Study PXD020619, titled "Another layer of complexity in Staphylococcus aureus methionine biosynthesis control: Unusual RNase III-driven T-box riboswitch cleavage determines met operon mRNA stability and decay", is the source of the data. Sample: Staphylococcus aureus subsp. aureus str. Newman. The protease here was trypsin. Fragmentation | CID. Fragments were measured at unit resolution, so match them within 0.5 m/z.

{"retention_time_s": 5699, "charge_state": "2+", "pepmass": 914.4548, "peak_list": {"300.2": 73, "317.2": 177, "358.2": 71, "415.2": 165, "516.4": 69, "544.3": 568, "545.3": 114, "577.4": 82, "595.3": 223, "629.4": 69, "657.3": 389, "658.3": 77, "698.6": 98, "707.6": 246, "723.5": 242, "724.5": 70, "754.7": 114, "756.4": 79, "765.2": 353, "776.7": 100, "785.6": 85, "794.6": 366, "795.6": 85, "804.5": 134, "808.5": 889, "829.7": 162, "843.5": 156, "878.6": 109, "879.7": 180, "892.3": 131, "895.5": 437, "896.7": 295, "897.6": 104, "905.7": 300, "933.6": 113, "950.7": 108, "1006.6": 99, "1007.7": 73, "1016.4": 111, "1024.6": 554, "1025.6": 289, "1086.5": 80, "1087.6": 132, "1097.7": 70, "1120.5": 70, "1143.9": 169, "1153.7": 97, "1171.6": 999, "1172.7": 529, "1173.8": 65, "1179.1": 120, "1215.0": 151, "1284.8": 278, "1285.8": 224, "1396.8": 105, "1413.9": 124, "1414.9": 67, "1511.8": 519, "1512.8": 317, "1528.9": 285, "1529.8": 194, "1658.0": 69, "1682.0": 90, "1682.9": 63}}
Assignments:
317.2 → y3+
415.2 → b3+
516.4 → a4+
544.3 → b4+
545.3 → b4+ iso1
577.4 → y5-H2O+ or y10-H2O++
595.3 → y5+
629.4 → a5+
657.3 → b5+
658.3 → b5+ iso1
698.6 → y12-H2O++
707.6 → y12++
723.5 → y6+
724.5 → y6+ iso1
765.2 → y13++
794.6 → y7+
795.6 → y7+ iso1
804.5 → b6+
829.7 → y14++
878.6 → y8-NH3+
895.5 → y8+
896.7 → y8+ iso1
905.7 → parent-H2O++
933.6 → b7+
1016.4 → b8-H2O+
1024.6 → y9+
1025.6 → y9+ iso1
1087.6 → b9-H2O+
1153.7 → y10-H2O+
1171.6 → y10+
1172.7 → y10+ iso1
1284.8 → y11+
1285.8 → y11+ iso1
1396.8 → b11+
1413.9 → y12+
1414.9 → y12+ iso1
1511.8 → b12+
1512.8 → b12+ iso1
1528.9 → y13+
1529.8 → y13+ iso1
1658.0 → y14+
1682.0 → b14+
1682.9 → b14+ iso1
Peptide: (+57.02)-IEDELFETAKYDGIK
How sure: highly likely, 90%
Lower-ranked matches: none close
Chemical formula: C82H126N18O29
Error: +0.7 ppm
Intensity explained: 77%
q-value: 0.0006
Protein match: Enolase (eno, A6QF85)
Species: Staphylococcus aureus
Measured neutral mass: 1826.895 Da
Residues the ladder does not order: G13-I14